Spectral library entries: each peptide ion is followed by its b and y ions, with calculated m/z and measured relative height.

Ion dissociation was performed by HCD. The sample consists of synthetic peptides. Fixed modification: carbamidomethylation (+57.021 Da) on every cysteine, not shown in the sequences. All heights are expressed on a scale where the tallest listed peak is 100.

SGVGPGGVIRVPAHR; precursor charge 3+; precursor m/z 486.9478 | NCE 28
145.061 / 3% [b2]
175.119 / 3% [y1]
240.638 / 1% [y4^2]
244.129 / 5% [b3]
301.151 / 4% [b4]
368.222 / 1% [y6^2]
424.764 / 1% [y7^2]
474.299 / 1% [y8^2]
480.268 / 1% [y4]
490.288 / 1% [b11^2]
502.809 / 2% [y9^2]
531.320 / 8% [y10^2]
538.814 / 4% [b12^2]
579.336 / 1% [y5]
579.846 / 40% [y11^2]
608.357 / 100% [y12^2]
657.891 / 9% [y13^2]
686.402 / 4% [y14^2]

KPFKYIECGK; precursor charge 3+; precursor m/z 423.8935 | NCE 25
147.113 / 1% [y1]
182.586 / 1% [y3^2]
204.134 / 2% [y2]
226.155 / 2% [b2]
247.107 / 1% [y4^2]
251.163 / 1% [b4^2]
303.649 / 2% [y5^2]
332.694 / 2% [b5^2]
364.165 / 7% [y3]
373.223 / 5% [b3]
385.181 / 3% [y6^2]
389.237 / 2% [b6^2]
449.229 / 5% [y7^2]
453.758 / 1% [b7^2]
493.208 / 15% [y4]
501.318 / 3% [b4]
522.763 / 9% [y8^2]
533.773 / 1% [b8^2]
562.284 / 4% [b9^2]
571.289 / 100% [y9^2]
606.292 / 10% [y5]
664.382 / 1% [b5]
769.355 / 10% [y6]
777.466 / 1% [b6]
897.450 / 6% [y7]
906.508 / 1% [b7]
1044.518 / 2% [y8]

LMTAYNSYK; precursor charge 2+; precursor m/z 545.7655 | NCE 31
147.113 / 6% [y1]
245.132 / 17% [b2]
310.176 / 6% [y2]
346.180 / 4% [b3]
397.208 / 11% [y3]
511.251 / 10% [y4]
674.314 / 25% [y5]
745.352 / 22% [y6]
846.399 / 100% [y7]
977.440 / 18% [y8]

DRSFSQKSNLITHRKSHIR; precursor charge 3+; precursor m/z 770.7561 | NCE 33
175.119 / 100% [y1]
272.135 / 20% [b2]
288.203 / 12% [y2]
359.167 / 7% [b3]
467.278 / 17% [y7^2]
512.294 / 11% [y4]
525.752 / 6% [b9^2]
640.389 / 28% [y5]
721.326 / 8% [b6]
731.423 / 17% [y12^2]
795.471 / 16% [y13^2]
835.940 / 11% [b14^2]
849.421 / 10% [b7]
859.500 / 13% [y14^2]
903.016 / 29% [y15^2]
976.550 / 20% [y16^2]
1012.033 / 26% [b17^2]
1020.066 / 53% [y17^2]
1068.575 / 24% [b18^2]

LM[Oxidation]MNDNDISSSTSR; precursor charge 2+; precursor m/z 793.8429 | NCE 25
175.119 / 9% [y1]
261.127 / 45% [b2]
262.151 / 8% [y2]
363.199 / 8% [y3]
392.167 / 9% [b3]
450.231 / 10% [y4]
506.210 / 6% [b4]
537.263 / 18% [y5]
621.237 / 8% [b5]
624.295 / 63% [y6]
663.783 / 11% [y12^2]
737.301 / 8% [y13^2]
737.379 / 17% [y7]
850.307 / 7% [b7]
852.406 / 17% [y8]
963.391 / 3% [b8]
966.449 / 26% [y9]
1081.476 / 24% [y10]
1195.519 / 41% [y11]
1326.559 / 100% [y12]

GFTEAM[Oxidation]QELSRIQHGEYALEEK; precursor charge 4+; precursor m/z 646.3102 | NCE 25
147.113 / 11% [y1]
203.103 / 3% [y3^2]
205.097 / 9% [b2]
276.155 / 22% [y2]
306.145 / 24% [b3]
405.198 / 4% [y3]
435.187 / 10% [b4]
506.225 / 3% [b5]
518.282 / 3% [y4]
538.256 / 8% [y9^2]
558.293 / 7% [y14^3]
589.319 / 8% [y5]
601.307 / 7% [y15^3]
602.286 / 9% [y10^2]
643.994 / 5% [y16^3]
693.005 / 35% [y17^3]
716.685 / 100% [y18^3]
736.878 / 3% [y12^2]
752.383 / 13% [y6]
754.364 / 33% [b13^2]
759.699 / 97% [y19^3]
780.394 / 14% [y13^2]
836.936 / 19% [y14^2]
901.458 / 13% [y15^2]
938.447 / 18% [y8]
965.487 / 14% [y16^2]
1039.005 / 4% [y17^2]
1074.523 / 7% [y18^2]
1075.505 / 10% [y9]

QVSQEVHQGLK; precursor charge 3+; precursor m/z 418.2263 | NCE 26
147.113 / 13% [y1]
159.113 / 1% [y3^2]
228.134 / 4% [b2]
260.197 / 1% [y2]
291.672 / 11% [y5^2]
315.166 / 2% [b3]
317.218 / 7% [y3]
341.206 / 17% [y6^2]
404.701 / 1% [b7^2]
405.727 / 17% [y7^2]
445.277 / 10% [y4]
469.756 / 11% [y8^2]
497.241 / 1% [b9^2]
513.272 / 100% [y9^2]
553.783 / 4% [b10^2]
562.807 / 7% [y10^2]
572.267 / 1% [b5]
582.336 / 21% [y5]
671.336 / 1% [b6]
681.404 / 8% [y6]
810.447 / 14% [y7]

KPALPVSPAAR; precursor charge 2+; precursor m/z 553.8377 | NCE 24
175.119 / 4% [y1]
226.155 / 18% [b2]
297.192 / 6% [b3]
349.203 / 6% [y7^2]
405.745 / 6% [y8^2]
410.276 / 63% [b4]
414.246 / 2% [y4]
431.263 / 1% [b9^2]
489.790 / 50% [y10^2]
501.278 / 4% [y5]
507.329 / 1% [b5]
600.346 / 3% [y6]
606.397 / 2% [b6]
693.429 / 2% [b7]
697.399 / 100% [y7]
810.483 / 10% [y8]
861.519 / 1% [b9]
881.520 / 17% [y9]
932.556 / 1% [b10]
978.573 / 20% [y10]